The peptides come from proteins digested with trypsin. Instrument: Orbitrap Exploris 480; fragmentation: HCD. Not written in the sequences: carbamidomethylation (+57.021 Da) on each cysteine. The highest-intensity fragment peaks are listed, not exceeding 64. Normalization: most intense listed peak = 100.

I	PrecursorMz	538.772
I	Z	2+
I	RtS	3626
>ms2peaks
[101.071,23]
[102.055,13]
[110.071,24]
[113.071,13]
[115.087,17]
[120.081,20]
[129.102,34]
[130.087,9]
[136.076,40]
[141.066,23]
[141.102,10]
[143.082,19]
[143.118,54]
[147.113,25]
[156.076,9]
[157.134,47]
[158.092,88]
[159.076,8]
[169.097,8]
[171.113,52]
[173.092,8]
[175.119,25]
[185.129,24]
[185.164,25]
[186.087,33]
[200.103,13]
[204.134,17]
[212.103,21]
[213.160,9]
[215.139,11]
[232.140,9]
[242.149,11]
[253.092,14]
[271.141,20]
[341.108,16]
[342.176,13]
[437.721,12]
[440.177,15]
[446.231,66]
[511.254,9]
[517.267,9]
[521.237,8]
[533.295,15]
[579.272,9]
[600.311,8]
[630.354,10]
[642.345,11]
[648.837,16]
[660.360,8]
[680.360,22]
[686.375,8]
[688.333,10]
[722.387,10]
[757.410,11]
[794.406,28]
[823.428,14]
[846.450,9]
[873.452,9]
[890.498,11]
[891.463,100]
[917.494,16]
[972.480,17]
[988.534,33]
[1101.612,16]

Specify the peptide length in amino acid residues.
The peptide has 10 residues.

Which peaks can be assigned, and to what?
- 147.113: y(1)
- 204.134: y(2)
- 533.295: y(5)
- 680.360: y(6)
- 794.406: y(7)
- 891.463: y(8)
- 446.231: y(8)²⁺
- 186.087: b(2)
- 129.102: y(1)-H2O
- 130.087: y(1)-NH3
- 873.452: y(8)-H2O
- 437.721: y(8)-NH3²⁺
- 158.092: a(2)
- 688.333: int. PNFSLE
- 102.055: imm(E)
- 120.081: imm(F)

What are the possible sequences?
NAPNFSLEGK
Reliability: high, 99%

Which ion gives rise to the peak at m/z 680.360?
m/z 680.360 is due to y(6), that is, the last 6 residues (FSLEGK), charge 1+.

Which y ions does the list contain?
y1, y2, y5, y6, y7 and y8.